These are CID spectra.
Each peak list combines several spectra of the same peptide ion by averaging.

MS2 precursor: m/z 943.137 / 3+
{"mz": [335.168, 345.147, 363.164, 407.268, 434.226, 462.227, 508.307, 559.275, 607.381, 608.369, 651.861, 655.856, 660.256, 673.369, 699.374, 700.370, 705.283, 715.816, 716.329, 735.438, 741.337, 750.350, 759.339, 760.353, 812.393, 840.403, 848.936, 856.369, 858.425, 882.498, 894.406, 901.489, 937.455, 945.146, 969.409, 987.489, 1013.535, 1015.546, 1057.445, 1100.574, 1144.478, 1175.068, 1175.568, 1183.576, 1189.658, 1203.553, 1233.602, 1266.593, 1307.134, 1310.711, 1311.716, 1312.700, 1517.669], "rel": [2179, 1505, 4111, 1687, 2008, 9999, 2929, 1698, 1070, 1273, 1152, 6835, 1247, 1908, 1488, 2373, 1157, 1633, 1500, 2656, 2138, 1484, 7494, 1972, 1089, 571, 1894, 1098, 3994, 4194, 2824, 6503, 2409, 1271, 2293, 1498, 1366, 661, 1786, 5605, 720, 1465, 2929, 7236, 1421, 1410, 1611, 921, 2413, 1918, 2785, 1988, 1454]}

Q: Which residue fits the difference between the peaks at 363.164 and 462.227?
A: Gap: 99.063 | Match: valine (V) | Residue mass: 99.068

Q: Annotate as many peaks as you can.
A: 407.27 is y3+ +FLK, 508.31 is y4+ +T, 607.38 is y5+ +V, 735.44 is y6+ +Q, 882.50 is y7+ +F, 1013.54 is y8+ +M, 1100.57 is y9+ +S, 1310.71 is y11+ +PI, 655.86 is y11++, 699.37 is y12++ +S, 848.94 is y15++ +ANN, 1183.58 is y22++, 363.16 is b3+ +NTF, 462.23 is b4+ +V, 559.28 is b5+ +P, 858.43 is b8+ +LGE, 1517.67 is b15+, 1175.07 is y22-NH3++, 345.15 is b3-H2O+, 840.40 is b8-H2O+, 335.17 is a3+, 937.46 is precursor-NH3+++, 1175.57 is y22-NH3++ iso1, 1311.72 is y11+ iso1, 1312.70 is y11+ iso2

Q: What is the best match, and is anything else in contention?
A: NTFVPLGESGEANNSPISMFQVTFLK
Match confidence: 0.99

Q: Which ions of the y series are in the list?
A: y3, y4, y5, y6, y7, y8, y9, y11, y12, y15 and y22.

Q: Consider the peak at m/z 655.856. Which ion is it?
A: It is y11++ at m/z 655.856: the last 11 residues (PISMFQVTFLK), charge 2+.